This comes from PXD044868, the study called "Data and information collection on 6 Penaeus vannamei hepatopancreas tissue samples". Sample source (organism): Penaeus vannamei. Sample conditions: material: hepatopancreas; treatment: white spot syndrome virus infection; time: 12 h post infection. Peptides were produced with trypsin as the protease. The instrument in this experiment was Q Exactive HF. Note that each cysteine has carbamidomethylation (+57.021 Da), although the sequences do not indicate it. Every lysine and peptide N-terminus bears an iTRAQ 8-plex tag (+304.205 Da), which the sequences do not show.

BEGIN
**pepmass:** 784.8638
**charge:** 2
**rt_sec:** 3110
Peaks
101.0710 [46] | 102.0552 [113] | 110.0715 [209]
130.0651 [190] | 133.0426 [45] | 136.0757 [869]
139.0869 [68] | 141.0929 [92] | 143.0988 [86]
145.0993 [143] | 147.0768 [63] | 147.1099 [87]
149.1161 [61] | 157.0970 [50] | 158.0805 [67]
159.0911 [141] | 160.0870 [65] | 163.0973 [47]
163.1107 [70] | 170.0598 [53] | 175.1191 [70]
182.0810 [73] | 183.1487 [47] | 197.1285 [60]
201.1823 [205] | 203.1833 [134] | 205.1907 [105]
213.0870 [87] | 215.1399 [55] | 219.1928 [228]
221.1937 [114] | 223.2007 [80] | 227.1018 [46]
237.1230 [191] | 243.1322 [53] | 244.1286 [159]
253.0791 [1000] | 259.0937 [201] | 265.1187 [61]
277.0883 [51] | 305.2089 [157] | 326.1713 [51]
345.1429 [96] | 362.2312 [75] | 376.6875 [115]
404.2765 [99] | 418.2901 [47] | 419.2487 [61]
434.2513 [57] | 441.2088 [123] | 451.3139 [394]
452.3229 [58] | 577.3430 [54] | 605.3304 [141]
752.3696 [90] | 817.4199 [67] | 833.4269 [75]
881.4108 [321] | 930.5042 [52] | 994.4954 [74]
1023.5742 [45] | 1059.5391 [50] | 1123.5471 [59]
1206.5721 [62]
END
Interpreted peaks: 182.0810 y1+ +Y | 345.1429 y2+ +Y | 362.2312 b1+ +G | 419.2487 b2+ +G | 605.3304 b3+ +W | 752.3696 b4+ +M[+15.9949] | 881.4108 b5+ +E | 994.4954 b6+ +L | 1123.5471 b7+ +E | 1059.5391 b7-CH4SO+ | 1206.5721 b8-H2O+ | 577.3430 a3+ | 102.0552 immonium E | 136.0757 immonium Y | 159.0911 immonium W
Assignment: GGWM[+15.9949]ELETYY
Estimated probability: 0.99
PTMs: oxidation on M4
Formula: C65[13C]7H101N14[15N]O22S
Theoretical neutral mass: 1567.7172 Da
Matched intensity: 28%
Bond coverage: 9 of 9
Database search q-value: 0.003
Measured neutral mass: 1567.713 Da
Residues the ladder does not order: none